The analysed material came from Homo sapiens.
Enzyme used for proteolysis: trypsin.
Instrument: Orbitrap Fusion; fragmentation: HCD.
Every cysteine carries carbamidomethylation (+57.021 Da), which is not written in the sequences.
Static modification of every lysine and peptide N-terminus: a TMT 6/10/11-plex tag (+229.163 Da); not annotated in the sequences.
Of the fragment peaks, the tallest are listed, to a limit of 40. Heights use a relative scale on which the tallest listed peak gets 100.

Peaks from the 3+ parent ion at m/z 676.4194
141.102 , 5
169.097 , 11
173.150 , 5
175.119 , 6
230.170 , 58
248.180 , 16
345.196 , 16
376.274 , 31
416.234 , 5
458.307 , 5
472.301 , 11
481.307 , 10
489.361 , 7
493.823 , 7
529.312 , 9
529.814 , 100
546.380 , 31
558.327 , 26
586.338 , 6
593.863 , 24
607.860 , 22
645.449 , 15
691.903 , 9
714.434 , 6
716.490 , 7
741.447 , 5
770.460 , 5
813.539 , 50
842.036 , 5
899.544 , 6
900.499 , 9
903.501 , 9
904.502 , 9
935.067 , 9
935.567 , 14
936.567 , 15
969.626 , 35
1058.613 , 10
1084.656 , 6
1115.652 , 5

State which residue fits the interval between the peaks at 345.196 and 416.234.
The gap comes to 71.038. The residue that fits is alanine (A), residue mass 71.037.

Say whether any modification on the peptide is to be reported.
Yes, list deamidation on N6.

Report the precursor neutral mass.
The expression (m/z − 1.00728) × 3 evaluates to 2026.236 Da.

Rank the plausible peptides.
#1 DAGLKN(+0.98)GVPAVGLK [0.99]

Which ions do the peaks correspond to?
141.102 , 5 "int. PA-CO"
169.097 , 11 "int. PA"
173.150 , 5 "unknown"
175.119 , 6 "unknown"
230.170 , 58 "whole tag"
248.180 , 16 "unknown"
345.196 , 16 "b1"
376.274 , 31 "y1"
416.234 , 5 "b2"
458.307 , 5 "unknown"
472.301 , 11 "b5(2+)"
481.307 , 10 "unknown"
489.361 , 7 "y2"
493.823 , 7 "unknown"
529.312 , 9 "unknown"
529.814 , 100 "b6(2+)"
546.380 , 31 "y3"
558.327 , 26 "b7(2+)"
586.338 , 6 "b4"
593.863 , 24 "unknown"
607.860 , 22 "b8(2+)"
645.449 , 15 "y4"
691.903 , 9 "b10(2+)"
714.434 , 6 "unknown"
716.490 , 7 "y5"
741.447 , 5 "b11(2+)"
770.460 , 5 "unknown"
813.539 , 50 "y6"
842.036 , 5 "y13(2+)"
899.544 , 6 "unknown"
900.499 , 9 "unknown"
903.501 , 9 "unknown"
904.502 , 9 "unknown"
935.067 , 9 "unknown"
935.567 , 14 "unknown"
936.567 , 15 "unknown"
969.626 , 35 "y8"
1058.613 , 10 "b6"
1084.656 , 6 "y9"
1115.652 , 5 "b7"

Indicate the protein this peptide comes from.
Coatomer subunit alpha (COPA, P53621), residues 989 to 1002.

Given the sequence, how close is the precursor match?
Error -1.5 ppm vs. calculated m/z 676.4204.